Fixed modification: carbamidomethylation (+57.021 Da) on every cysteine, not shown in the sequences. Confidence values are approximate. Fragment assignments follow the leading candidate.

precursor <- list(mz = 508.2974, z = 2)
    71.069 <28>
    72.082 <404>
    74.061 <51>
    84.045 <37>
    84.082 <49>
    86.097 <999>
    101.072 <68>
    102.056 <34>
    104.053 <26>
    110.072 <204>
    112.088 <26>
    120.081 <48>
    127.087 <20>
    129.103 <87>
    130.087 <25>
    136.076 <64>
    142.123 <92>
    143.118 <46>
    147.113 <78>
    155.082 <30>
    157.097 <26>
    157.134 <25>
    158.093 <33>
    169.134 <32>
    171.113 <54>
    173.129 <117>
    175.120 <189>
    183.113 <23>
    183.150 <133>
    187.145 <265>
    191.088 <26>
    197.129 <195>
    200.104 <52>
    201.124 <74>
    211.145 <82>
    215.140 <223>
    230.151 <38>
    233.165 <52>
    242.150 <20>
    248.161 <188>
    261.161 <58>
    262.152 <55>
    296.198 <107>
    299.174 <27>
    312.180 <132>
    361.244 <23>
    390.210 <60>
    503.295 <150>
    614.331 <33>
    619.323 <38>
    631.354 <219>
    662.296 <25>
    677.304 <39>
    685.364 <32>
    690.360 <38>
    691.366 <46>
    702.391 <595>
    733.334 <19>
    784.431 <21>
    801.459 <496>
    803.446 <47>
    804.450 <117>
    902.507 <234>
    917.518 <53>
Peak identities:
y1	175.12
y2	262.15
y3	390.21
y4	503.30
y5	631.35
y6	702.39
y7	801.46
y8	902.51
b2	215.14
y1-NH3	158.09
y5-NH3	614.33
y6-NH3	685.36
y7-NH3	784.43
b2-H2O	197.13
b3-H2O	296.20
a2	187.15
int VA-CO	143.12
int VA	171.11
int TV-CO	173.13
int TV-H2O	183.11
int AQ	200.10
int TV	201.12
int QL	242.15
int VAQ	299.17
V immonium	72.08
T immonium	74.06
Q-NH3 immonium	84.05
L/I immonium	86.10
Q immonium	101.07
R-NH3 immonium	112.09
Assignment: ITVAQLQSR
Posterior probability: 0.99
Molecular formula: C43H78N14O14
Precursor mass error: -1.9 ppm
Protein: Lipoprotein (SRIMR7_24565, A0ABY3Z5T6)
Position in protein: 43-51
Taxon: Streptomyces rimosus
Neutral mass: 1014.580 Da
Stretches of unproven order: none

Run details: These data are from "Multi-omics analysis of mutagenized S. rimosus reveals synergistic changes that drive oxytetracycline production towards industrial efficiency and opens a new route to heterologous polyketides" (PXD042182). Source species: Streptomyces rimosus subsp. rimosus. Conditions of this sample: material: cells. Protein digestion was performed with trypsin. MS/MS acquired on Q Exactive HF. The peak lists were processed by MaxQuant, which moves fragments of known charge to their 1+ m/z.